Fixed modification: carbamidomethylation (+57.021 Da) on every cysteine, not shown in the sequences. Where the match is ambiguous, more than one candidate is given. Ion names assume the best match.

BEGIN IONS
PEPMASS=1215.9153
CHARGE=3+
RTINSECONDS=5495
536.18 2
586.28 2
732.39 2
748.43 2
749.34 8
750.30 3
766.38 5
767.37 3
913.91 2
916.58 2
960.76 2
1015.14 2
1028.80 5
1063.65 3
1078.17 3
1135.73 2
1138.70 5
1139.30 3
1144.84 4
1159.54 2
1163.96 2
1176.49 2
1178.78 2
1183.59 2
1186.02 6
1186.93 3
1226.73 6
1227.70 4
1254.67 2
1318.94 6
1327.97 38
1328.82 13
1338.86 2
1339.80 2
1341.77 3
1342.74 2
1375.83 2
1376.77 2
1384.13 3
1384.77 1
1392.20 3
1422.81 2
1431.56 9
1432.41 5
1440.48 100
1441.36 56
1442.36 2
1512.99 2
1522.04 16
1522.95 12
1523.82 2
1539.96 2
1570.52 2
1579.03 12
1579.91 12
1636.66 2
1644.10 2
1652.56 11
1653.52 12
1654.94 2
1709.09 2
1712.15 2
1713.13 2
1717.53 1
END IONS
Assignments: y10 = 916.58, y11 = 1063.65, y12 = 1226.73, y13 = 1341.77, y17 2+ = 913.91, y19 2+ = 1028.80, y20 2+ = 1078.17, y21 2+ = 1135.73, y22 2+ = 1186.02, y25 2+ = 1327.97, y26 2+ = 1392.20, y27 2+ = 1440.48, y30 2+ = 1652.56, b6 = 766.38, b10 = 1176.49, b12 = 1376.77, b25 2+ = 1422.81, y27-H2O 2+ = 1431.56, b6-NH3 = 749.34, y29 2+ or b28-NH3 2+ = 1579.03, b6-NH3 isotope = 750.30, b6 isotope = 767.37, y12 isotope = 1227.70, y13 isotope = 1342.74
Match: NVQFNYPQ(deam)PSVTDVTQNSFHN(deam)YFGGSEIVVAGK - 0.40 or NVQFN(deam)YPQPSVTDVTQNSFHN(deam)YFGGSEIVVAGK - 0.15 or N(deam)VQFNYPQPSVTDVTQNSFHN(deam)YFGGSEIVVAGK - 0.15 or NVQFNYPQPSVTDVTQNSFHN(deam)YFGGSEIVVAGK at M+1 - 0.10
Observed mass: 3644.724 Da

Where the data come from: The proteins were cleaved with trypsin. Instrument = LTQ Orbitrap Velos; fragmentation = CID. Fragments were measured at unit resolution, so match them within 0.5 m/z.